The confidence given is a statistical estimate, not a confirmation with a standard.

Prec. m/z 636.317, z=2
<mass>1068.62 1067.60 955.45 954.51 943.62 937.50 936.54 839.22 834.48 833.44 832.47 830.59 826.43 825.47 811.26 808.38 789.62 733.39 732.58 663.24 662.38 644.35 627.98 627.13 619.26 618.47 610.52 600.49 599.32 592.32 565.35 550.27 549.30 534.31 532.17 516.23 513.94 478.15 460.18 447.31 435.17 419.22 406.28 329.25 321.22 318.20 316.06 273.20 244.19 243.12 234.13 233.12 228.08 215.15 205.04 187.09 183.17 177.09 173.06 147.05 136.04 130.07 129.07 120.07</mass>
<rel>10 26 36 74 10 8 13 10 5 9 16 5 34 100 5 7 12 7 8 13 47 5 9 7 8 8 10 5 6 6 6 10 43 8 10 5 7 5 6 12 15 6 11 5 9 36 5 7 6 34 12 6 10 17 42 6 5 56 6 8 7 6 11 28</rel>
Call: GFLEYINNSSK (99%)
Monoisotopic mass: 1270.6194 Da
Taxon: Ruminiclostridium cellulolyticum
Measured neutral mass: 1270.619 Da
Order not fixed by the main ion series: G1-F2
Marked peaks:
  147.05 y1
  234.13 y2
  321.22 y3
  435.17 y4
  549.30 y5
  662.38 y6
  825.47 y7
  954.51 y8
  1067.60 y9
  534.31 y9²⁺
  205.04 b2
  318.20 b3
  447.31 b4
  129.07 y1-H2O
  644.35 y6-H2O
  808.38 y7-NH3
  936.54 y8-H2O
  187.09 b2-H2O
  592.32 b5-H2O
  177.09 a2
  419.22 a4
  120.07 imm(F)
  136.04 imm(Y)
  550.27 y5 iso1
  663.24 y6 iso1
  826.43 y7 iso1
  955.45 y8 iso1
  1068.62 y9 iso1

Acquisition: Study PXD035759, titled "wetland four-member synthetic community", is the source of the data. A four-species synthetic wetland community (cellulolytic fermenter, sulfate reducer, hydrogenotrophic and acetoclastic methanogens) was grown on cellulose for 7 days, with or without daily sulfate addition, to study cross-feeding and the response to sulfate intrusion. Digest: trypsin. The instrument in this experiment was LTQ Orbitrap Elite; ions were fragmented by HCD. Fragment m/z values are accurate only to about 0.5.